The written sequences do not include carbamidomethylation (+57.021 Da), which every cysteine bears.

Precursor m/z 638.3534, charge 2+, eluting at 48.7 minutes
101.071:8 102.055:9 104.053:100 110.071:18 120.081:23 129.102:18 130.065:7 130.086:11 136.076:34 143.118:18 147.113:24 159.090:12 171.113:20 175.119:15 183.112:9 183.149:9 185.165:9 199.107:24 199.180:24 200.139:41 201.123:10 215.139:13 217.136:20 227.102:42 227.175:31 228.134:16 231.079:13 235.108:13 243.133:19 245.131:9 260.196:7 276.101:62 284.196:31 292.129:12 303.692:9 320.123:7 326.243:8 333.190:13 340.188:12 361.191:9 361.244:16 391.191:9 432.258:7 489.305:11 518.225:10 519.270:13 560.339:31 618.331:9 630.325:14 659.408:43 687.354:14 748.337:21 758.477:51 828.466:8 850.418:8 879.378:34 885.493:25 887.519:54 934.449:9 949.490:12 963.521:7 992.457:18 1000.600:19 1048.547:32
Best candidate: SGMLEVVAQTIK (confidence 99%)
Elemental formula: C55H98N14O18S
Mass error: +1.4 ppm
Neutral mass: 1274.692 Da
Order not shown by the fragments: S1-M3
Fragment annotation:
imm(Q)	101.071
imm(E)	102.055
imm(M)	104.053
y1-H2O	129.102
y1-NH3	130.086
y1	147.113
y2	260.196
b3	276.101
y3	361.244
y4	489.305
b5	518.225
y5	560.339
y6	659.408
y7	758.477
y8	887.519
y9	1000.600

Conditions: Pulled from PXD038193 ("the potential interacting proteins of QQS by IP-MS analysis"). The sample was taken from Arabidopsis thaliana. Experimental condition: material: anthers; time: flower stage 12-15; genotype: QQS overexpression (35S:QQS-Flag); extract: anti-FLAG immunoprecipitation. Digestion of the proteins employed trypsin. MS/MS on LTQ, fragmentation by HCD.